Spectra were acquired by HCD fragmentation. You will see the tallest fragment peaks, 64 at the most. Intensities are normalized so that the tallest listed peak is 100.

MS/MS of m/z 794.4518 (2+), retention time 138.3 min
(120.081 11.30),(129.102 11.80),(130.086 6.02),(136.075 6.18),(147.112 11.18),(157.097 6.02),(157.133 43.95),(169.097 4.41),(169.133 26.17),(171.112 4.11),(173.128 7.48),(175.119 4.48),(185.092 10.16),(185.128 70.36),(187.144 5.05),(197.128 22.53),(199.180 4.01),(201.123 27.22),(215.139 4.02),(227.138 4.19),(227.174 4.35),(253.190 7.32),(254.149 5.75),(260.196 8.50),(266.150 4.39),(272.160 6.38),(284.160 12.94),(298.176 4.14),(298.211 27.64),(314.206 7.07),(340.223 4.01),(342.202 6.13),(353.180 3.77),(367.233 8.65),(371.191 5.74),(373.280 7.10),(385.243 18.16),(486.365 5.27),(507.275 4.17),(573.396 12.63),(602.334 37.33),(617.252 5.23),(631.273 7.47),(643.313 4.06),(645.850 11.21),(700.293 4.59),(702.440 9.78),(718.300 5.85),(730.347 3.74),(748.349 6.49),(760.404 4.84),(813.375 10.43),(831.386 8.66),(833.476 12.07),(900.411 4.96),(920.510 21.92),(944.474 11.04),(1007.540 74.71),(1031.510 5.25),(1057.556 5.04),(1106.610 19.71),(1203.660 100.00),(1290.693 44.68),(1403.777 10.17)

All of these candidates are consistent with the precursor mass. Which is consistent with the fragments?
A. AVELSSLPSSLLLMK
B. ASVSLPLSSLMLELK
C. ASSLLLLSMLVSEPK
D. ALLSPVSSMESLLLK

Pick D, ALLSPVSSMESLLLK. Matched b and y fragment ions: 2 for A, 4 for B, 1 for C and 18 for D.

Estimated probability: 99%
Ion assignments: y1-H2O (129.10); y1-NH3 (130.09); y1 (147.11); int. SP-CO (157.10); a2 (157.13); int. PV-CO (169.13); int. LS-CO (173.13); int. SP (185.09); b2 (185.13); int. PV (197.13); int. LL-CO (199.18); int. LS (201.12); int. LL (227.17); y2 (260.20); int. SPV-H2O (266.15); int. SPV (284.16); int. LSP (298.18); b3 (298.21); int. LLS (314.21); b4-H2O (367.23); int. SPVS (371.19); y3 (373.28); b4 (385.24); y4 (486.37); y5 (573.40); y11²⁺ (602.33); int. PVSSME (631.27); y12²⁺ (645.85); y6 (702.44); y7 (833.48); y8 (920.51); y9 (1007.54); y10 (1106.61); y11 (1203.66); y12 (1290.69); y13 (1403.78)